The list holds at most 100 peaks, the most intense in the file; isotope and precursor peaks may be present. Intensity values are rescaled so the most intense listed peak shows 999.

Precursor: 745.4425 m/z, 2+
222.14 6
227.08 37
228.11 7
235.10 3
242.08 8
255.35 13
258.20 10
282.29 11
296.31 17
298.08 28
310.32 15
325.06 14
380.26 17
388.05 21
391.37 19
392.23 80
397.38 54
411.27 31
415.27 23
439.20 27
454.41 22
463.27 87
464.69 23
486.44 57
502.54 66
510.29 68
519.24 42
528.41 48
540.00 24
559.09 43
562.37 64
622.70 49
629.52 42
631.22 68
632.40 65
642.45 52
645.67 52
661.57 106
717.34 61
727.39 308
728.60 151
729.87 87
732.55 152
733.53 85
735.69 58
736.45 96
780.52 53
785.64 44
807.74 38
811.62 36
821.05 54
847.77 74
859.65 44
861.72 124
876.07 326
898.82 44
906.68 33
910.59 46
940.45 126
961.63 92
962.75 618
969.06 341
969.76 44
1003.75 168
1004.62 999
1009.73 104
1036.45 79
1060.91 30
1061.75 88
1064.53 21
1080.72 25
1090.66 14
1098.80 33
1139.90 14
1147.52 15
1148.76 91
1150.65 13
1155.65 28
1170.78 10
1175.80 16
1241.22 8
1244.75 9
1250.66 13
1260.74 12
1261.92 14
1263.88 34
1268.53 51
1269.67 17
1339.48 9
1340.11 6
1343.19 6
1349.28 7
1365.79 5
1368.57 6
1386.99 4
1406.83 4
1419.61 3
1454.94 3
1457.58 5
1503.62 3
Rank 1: LDLSVTEAVVAGIAK(+4.03)
How sure: 0.99
Mods: a SILAC label on K15 | Chemical formula: C66H112[2H]4N16O22 | Monoisotopic mass: 1488.8701 Da | Error: +0.2 ppm | Matched intensity: 31% | Precursor neutral mass: 1488.870 Da | Residues the ladder does not order: L1-L3, I13-K15
Peak identities: y4 (392.23), y5 (463.27), y6 (562.37), y7 (661.57), y8 (732.55), y9 (861.72), y10 (962.75), y11 (1061.75), y12 (1148.76), b5 (528.41), b6 (629.52), b11 (1098.80), b12 (1155.65), b4-H2O (411.27), b5-H2O (510.29), b8-H2O (811.62), b9-H2O (910.59), b10-H2O (1009.73), b11-H2O (1080.72), precursor-H2O++ (736.45), y8 iso1 (733.53)

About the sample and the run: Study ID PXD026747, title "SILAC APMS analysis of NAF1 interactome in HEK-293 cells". The sample was prepared from Homo sapiens. Sample details: strain: Flp-In T-REx 293; material: cells; time: 3 h induction. The protease here was trypsin. Tandem mass spectra were obtained on LTQ Orbitrap Elite. Fragment masses are of low resolution, good to about 0.5 m/z.